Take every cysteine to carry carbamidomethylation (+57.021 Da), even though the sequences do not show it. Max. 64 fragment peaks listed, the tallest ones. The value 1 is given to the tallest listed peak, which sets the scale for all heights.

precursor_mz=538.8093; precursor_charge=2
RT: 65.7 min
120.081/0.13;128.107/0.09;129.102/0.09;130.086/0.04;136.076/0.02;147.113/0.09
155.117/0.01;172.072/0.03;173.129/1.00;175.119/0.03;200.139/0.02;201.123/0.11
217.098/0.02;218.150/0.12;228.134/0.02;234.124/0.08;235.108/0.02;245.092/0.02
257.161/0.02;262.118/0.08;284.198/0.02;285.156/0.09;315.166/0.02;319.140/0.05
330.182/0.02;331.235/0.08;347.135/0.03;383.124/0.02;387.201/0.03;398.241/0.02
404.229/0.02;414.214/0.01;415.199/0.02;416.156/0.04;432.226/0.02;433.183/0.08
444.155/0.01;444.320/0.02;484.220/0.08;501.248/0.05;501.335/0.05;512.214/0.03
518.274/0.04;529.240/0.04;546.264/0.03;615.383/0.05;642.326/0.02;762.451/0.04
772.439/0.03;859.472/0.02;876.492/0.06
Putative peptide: SINFNGLIAK (prob. 99%)
Modifications: none
Formula: C49H81N13O14
Mass error: +1.3 ppm
Ion assignments:
120.081	imm F
129.102	y1-H2O
130.086	y1-NH3
147.113	y1
172.072	int NG
173.129	a2
200.139	y2-H2O
201.123	b2
218.150	y2
228.134	int IN
234.124	int NF-CO
262.118	int NF
284.198	int GLI
285.156	int NGL
315.166	b3
319.140	int FNG
331.235	y3
398.241	int NGLI
432.226	int FNGL
433.183	int NFNG
444.320	y4
501.335	y5
615.383	y6
762.451	y7
859.472	b8
876.492	y8

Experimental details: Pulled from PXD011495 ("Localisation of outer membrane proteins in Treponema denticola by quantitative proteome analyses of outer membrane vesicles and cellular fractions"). Taxonomy: Treponema denticola ATCC 35405. Recorded for this sample: strain: ATCC 35405. Proteins were subjected to digestion with trypsin. The measurements were made on Q Exactive.